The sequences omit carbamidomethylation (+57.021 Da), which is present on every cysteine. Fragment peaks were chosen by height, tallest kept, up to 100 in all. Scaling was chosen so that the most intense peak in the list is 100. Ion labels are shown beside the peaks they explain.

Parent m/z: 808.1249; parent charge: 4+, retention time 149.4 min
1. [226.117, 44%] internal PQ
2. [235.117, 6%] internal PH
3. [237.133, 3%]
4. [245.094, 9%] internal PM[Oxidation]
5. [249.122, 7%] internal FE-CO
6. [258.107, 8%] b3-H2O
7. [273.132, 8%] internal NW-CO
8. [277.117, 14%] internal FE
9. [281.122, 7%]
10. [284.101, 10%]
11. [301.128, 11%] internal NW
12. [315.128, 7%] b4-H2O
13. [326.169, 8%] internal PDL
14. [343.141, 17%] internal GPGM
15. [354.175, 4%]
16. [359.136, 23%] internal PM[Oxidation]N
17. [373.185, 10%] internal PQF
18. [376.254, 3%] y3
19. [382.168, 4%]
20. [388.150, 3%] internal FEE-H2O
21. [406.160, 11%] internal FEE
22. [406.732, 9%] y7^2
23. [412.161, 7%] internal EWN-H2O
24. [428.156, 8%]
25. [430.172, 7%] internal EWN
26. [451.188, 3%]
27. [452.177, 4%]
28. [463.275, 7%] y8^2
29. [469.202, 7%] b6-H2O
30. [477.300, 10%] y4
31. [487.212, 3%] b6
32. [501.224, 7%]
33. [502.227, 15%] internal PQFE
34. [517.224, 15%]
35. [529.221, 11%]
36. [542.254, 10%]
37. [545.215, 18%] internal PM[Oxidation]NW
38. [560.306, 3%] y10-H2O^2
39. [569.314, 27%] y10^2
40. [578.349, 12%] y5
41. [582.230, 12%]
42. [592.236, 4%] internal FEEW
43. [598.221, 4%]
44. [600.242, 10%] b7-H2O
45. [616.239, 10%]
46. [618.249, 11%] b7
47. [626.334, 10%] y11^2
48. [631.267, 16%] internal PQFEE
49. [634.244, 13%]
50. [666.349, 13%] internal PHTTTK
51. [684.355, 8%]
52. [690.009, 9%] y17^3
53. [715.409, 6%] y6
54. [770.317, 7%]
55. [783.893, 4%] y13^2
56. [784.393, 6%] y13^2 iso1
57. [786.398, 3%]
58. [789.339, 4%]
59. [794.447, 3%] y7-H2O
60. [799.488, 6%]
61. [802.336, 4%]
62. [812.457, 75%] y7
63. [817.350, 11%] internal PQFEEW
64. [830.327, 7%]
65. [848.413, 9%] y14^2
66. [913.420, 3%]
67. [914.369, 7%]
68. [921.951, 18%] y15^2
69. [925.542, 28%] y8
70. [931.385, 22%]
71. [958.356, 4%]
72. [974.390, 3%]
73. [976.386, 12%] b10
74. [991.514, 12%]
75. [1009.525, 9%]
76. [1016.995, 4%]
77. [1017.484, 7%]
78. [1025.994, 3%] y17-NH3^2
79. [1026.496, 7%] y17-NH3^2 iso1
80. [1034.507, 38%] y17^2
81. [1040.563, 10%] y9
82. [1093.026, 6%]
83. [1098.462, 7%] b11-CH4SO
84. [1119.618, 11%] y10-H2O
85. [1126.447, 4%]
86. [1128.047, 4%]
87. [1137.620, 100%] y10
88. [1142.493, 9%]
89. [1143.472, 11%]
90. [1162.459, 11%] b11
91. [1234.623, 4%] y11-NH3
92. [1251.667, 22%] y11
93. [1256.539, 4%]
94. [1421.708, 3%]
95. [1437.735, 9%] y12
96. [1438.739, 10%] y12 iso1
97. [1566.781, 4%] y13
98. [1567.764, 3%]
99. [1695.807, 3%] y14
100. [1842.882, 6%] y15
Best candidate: STSGPGMPM[Oxidation]NWPQFEEWNPDLPHTTTKK (50%) or STSGPGM[Oxidation]PMNWPQFEEWNPDLPHTTTKK (50%)
From protein: Protein kinase C and casein kinase substrate in neurons protein 1 (PACSIN1, G7MRS0)
Protein positions: 289-316
Precursor neutral mass: 3228.470 Da

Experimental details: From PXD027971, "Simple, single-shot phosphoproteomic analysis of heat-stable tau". The study's record names Macaca mulatta and Rattus norvegicus. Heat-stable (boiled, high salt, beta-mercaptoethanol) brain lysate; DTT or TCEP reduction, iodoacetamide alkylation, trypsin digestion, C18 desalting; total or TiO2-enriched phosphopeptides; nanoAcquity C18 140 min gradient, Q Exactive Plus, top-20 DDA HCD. Sample conditions: material: dorsolateral prefrontal cortex; time: 15.5 years of age; age group: young; extract: heat-stable fraction, total lysate (unenriched). Proteins were digested with trypsin.